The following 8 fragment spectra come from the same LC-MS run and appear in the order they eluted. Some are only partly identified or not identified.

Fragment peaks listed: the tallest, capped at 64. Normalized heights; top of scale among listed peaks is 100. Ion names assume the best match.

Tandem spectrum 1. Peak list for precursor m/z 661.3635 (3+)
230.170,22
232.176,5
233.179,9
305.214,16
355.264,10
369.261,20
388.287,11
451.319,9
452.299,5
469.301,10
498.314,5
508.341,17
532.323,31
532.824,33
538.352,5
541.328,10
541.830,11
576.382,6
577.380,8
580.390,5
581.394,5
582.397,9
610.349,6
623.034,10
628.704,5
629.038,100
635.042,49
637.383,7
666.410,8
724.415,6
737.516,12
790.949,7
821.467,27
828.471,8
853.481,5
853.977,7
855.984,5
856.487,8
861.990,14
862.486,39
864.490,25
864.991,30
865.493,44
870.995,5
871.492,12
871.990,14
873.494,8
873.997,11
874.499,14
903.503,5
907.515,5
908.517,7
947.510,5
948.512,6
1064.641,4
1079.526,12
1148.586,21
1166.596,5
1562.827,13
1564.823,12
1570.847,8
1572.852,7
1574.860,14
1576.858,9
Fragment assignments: [(305.214, "cleaved tag"), (369.261, "b1++"), (451.319, "y1"), (469.301, "b3++"), (508.341, "y2"), (532.323, "b5-H3PO4++"), (532.824, "b5-H3PO4++ M+1"), (628.704, "precursor-H3PO4+++"), (637.383, "y3"), (724.415, "y4"), (737.516, "b1"), (821.467, "y5"), (947.510, "y7-H3PO4"), (948.512, "y7-H3PO4 M+1")]
Peptide: (tmtpro)-K(tmtpro)AEGS(ph)PSEGK(tmtpro)
ID confidence: confident, 99%
Monoisotopic mass: 1981.0703 Da
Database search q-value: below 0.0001

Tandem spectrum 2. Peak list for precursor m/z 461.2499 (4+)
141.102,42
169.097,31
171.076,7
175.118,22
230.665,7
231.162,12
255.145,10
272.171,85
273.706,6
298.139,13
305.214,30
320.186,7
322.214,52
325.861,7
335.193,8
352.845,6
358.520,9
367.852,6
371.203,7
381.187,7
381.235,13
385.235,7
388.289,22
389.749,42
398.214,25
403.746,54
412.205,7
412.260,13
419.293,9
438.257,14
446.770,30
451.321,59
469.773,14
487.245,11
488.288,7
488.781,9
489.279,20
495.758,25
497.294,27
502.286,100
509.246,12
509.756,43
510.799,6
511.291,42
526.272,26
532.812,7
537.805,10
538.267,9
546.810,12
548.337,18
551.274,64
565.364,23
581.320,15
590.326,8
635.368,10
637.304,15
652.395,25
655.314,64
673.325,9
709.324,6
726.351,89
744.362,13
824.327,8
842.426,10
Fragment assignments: [(231.162, "b1++"), (305.214, "cleaved tag"), (322.214, "b3-H3PO4++"), (371.203, "b3++"), (403.746, "b4-H3PO4++"), (451.321, "y1"), (509.756, "b5++"), (511.291, "b6-H3PO4++"), (546.810, "b7-H3PO4++"), (548.337, "y2-NH3"), (551.274, "b6-H2O++"), (565.364, "y2"), (590.326, "b8-H3PO4++"), (635.368, "y3-NH3"), (652.395, "y3")]
Peptide: (tmtpro)-RLS(ph)YNTASNK(tmtpro)
ID confidence: confident, 99%
Monoisotopic mass: 1840.9694 Da
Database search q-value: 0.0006

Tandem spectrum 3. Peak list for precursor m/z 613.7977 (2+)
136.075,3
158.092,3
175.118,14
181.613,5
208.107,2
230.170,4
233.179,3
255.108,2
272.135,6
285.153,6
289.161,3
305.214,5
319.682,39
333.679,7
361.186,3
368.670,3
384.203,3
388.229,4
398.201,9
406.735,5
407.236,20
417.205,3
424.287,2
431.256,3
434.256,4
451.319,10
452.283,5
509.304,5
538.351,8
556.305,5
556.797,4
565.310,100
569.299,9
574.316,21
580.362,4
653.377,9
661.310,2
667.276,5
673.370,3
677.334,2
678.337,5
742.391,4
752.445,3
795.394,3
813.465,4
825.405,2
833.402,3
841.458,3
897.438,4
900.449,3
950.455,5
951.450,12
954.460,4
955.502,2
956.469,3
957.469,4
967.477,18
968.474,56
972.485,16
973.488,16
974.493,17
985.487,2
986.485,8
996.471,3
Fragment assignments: [(136.075, "imm Y"), (158.092, "y1-NH3"), (175.118, "y1"), (272.135, "y2-NH3"), (289.161, "y2"), (305.214, "cleaved tag"), (388.229, "y3"), (424.287, "a1"), (452.283, "b1"), (509.304, "b2"), (677.334, "y6-H3PO4")]
Peptide: (tmtpro)-FGYS(ph)VNR
ID confidence: probable, 85%
Not ruled out: (tmtpro)-FGY(ph)SVNR, unlikely, 5%
Positional isomers that this scan does not fully resolve.
Monoisotopic mass: 1225.5817 Da
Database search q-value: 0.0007

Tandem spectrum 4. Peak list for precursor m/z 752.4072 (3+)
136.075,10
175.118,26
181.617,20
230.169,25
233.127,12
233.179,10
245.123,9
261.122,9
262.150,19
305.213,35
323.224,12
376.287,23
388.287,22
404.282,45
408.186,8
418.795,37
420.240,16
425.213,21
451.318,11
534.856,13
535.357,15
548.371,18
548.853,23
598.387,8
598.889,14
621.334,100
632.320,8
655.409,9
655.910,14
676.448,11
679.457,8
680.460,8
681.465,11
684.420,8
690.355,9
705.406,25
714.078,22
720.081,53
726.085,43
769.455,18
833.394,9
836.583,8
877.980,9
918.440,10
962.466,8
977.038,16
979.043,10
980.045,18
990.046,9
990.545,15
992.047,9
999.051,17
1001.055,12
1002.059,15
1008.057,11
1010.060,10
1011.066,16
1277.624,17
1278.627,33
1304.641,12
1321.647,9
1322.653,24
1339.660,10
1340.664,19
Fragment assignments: [(136.075, "imm Y"), (175.118, "y1"), (245.123, "y2-NH3"), (262.150, "y2"), (305.213, "cleaved tag"), (376.287, "a1"), (404.282, "b1"), (408.186, "y3-NH3"), (418.795, "b2++"), (425.213, "y3"), (548.853, "b4++"), (598.387, "b5++"), (621.334, "y5"), (655.409, "b6++"), (655.910, "b6++ M+1"), (690.355, "y6-H3PO4"), (836.583, "b2"), (962.466, "y9-H3PO4"), (1321.647, "y12-H3PO4")]
Peptide: (tmtpro)-VK(tmtpro)PYVNGTS(ph)PVYSR
ID confidence: probable, 95%
Monoisotopic mass: 2254.2008 Da

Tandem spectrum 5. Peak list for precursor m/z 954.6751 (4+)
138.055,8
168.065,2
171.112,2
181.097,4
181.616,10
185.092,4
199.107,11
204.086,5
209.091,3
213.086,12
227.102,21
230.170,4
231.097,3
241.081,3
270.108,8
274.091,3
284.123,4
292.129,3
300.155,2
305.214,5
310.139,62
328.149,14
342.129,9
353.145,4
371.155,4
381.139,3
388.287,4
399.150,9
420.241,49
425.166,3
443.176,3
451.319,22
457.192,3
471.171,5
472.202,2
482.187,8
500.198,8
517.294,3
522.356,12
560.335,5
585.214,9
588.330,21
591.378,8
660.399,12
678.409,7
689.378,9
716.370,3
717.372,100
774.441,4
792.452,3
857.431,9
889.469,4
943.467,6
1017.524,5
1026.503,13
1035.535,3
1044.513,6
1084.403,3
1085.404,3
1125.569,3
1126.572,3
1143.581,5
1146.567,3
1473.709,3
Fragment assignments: [(171.112, "int TP-CO"), (181.097, "int TP-H2O"), (185.092, "int PD-CO"), (199.107, "int TP"), (209.091, "int EP-H2O"), (213.086, "int PD"), (227.102, "int EP"), (231.097, "int ET"), (270.108, "int PDG"), (305.214, "cleaved tag"), (310.139, "int PET-H2O"), (328.149, "int PET"), (342.129, "int PED"), (399.150, "int PDGE"), (420.241, "b1"), (443.176, "int TPED"), (451.319, "y1"), (457.192, "int EPET"), (471.171, "int PEDE"), (500.198, "int PDGET"), (517.294, "b2"), (522.356, "y2"), (560.335, "a3"), (585.214, "int PEDEN"), (588.330, "b3"), (591.378, "y3-H3PO4"), (678.409, "y4-H3PO4"), (689.378, "a4"), (717.372, "b4"), (792.452, "y5-H3PO4"), (943.467, "b6"), (1026.503, "b7-H2O"), (1035.535, "y8-H3PO4"), (1044.513, "b7"), (1125.569, "b8-H2O"), (1126.572, "b8-H2O M+1"), (1143.581, "b8")]
Peptide: (tmtpro)-DPAEPETVPDGETPEDENPTEEGADNSS(ph)AK(tmtpro)
ID confidence: likely, 80%
Not ruled out: (tmtpro)-DPAEPETVPDGETPEDENPTEEGADNS(ph)SAK(tmtpro), unlikely, 10%
Positional isomers that this scan does not fully resolve.

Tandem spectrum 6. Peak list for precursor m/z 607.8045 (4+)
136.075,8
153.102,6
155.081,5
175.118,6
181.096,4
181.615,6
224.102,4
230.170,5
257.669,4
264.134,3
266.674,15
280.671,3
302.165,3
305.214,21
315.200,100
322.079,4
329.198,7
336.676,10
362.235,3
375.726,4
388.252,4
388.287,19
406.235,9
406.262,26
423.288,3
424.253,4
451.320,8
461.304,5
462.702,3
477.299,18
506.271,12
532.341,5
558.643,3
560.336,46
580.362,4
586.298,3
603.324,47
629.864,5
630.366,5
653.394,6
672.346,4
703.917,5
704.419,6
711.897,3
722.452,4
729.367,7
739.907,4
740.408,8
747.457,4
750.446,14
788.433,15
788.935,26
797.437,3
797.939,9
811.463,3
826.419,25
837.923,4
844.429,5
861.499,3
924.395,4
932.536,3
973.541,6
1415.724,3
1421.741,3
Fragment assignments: [(136.075, "imm Y"), (155.081, "int PG"), (175.118, "y1"), (302.165, "y5++"), (305.214, "cleaved tag"), (322.079, "int PGS(ph)"), (336.676, "y6-H3PO4++"), (406.262, "b1"), (462.702, "y8++"), (477.299, "b2"), (506.271, "y4"), (560.336, "b3-H3PO4"), (586.298, "y5-NH3"), (603.324, "y5"), (629.864, "y9-H3PO4++"), (630.366, "y9-H3PO4++ M+1"), (653.394, "int GYK(tmtpro)"), (672.346, "y6-H3PO4"), (703.917, "b8-H3PO4++"), (704.419, "b8-H3PO4++ M+1"), (729.367, "y7-H3PO4"), (739.907, "y11-H3PO4++"), (750.446, "int PGYK(tmtpro)"), (788.433, "y12-H3PO4++"), (788.935, "y12-H3PO4++ M+1"), (811.463, "b6-H3PO4"), (826.419, "y8-H3PO4"), (924.395, "y8")]
Peptide: (tmtpro)-TAT(ph)PPGYK(tmtpro)PGS(ph)PPSFR
ID confidence: confident, 99%
Monoisotopic mass: 2427.1886 Da
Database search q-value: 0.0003

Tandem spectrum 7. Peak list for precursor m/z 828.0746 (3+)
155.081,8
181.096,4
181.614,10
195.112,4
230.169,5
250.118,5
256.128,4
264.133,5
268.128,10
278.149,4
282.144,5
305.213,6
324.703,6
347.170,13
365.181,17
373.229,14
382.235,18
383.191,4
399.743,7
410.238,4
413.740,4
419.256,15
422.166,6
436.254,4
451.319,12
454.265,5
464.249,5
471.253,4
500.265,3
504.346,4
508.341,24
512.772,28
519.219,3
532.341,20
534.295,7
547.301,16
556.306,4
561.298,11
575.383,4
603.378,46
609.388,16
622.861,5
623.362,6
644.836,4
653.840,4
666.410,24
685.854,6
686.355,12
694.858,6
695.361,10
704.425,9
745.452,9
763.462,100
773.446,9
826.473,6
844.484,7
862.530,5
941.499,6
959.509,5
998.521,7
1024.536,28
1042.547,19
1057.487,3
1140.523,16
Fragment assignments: [(155.081, "int PG"), (195.112, "int PP"), (256.128, "int PGT"), (264.133, "int PPS-H2O"), (282.144, "int PPS"), (305.213, "cleaved tag"), (324.703, "y4-H2O++"), (373.229, "y5-H2O++"), (382.235, "y5++"), (383.191, "int PPST"), (419.256, "b1"), (451.319, "y1"), (504.346, "a2"), (508.341, "y2"), (532.341, "b2"), (575.383, "a3"), (603.378, "b3"), (609.388, "y3"), (622.861, "y10++"), (623.362, "y10++ M+1"), (666.410, "y4"), (704.425, "b4"), (745.452, "y5-H2O"), (763.462, "y5"), (773.446, "b5-H3PO4"), (844.484, "b6-H3PO4"), (862.530, "y6"), (959.509, "b7-H3PO4"), (1057.487, "b7"), (1140.523, "b8-H3PO4")]
Peptide: (tmtpro)-NLATS(ph)ADT(ph)PPSTVPGTGK(tmtpro)
ID confidence: confident, 98%
Monoisotopic mass: 2481.2050 Da
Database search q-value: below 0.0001

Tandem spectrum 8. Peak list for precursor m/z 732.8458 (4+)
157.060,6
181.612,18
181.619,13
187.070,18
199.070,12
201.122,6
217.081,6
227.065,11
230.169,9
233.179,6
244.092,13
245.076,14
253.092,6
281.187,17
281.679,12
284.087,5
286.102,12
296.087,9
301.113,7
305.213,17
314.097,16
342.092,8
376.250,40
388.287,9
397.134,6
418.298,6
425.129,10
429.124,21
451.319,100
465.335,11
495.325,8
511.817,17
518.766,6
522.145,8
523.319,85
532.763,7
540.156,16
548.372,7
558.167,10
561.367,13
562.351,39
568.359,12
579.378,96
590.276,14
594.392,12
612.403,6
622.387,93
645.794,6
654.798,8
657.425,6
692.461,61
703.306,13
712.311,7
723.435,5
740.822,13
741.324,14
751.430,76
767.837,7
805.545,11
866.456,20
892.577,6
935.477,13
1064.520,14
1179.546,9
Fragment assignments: [(187.070, "int GE"), (201.122, "int SL"), (217.081, "int ED-CO"), (227.065, "int ED-H2O"), (244.092, "int DGA"), (245.076, "int ED"), (281.679, "y2-NH3++"), (301.113, "int DGAG"), (305.213, "cleaved tag"), (376.250, "b1"), (451.319, "y1"), (495.325, "a2"), (523.319, "b2"), (561.367, "y2-H2O"), (562.351, "y2-NH3"), (579.378, "y2"), (594.392, "a3"), (622.387, "b3"), (692.461, "y3"), (723.435, "a4"), (751.430, "b4"), (805.545, "y4"), (866.456, "b5"), (892.577, "y5"), (935.477, "b6-H3PO4"), (1064.520, "b7-H3PO4"), (1179.546, "b8-H3PO4")]
Peptide: (tmtpro)-AFVEDS(ph)EDEDGAGEGGSSLLQK(tmtpro)
ID confidence: confident, 99%
Monoisotopic mass: 2927.3571 Da
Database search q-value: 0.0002

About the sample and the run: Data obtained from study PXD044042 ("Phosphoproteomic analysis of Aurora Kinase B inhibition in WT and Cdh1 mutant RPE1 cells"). Species: Homo sapiens. The sample: strain: RPE1; material: cells; tmt mix: wild type and Cdh1 mutant, barasertib and untreated. Proteins were digested with trypsin. Instrument and fragmentation method: Orbitrap Eclipse, HCD.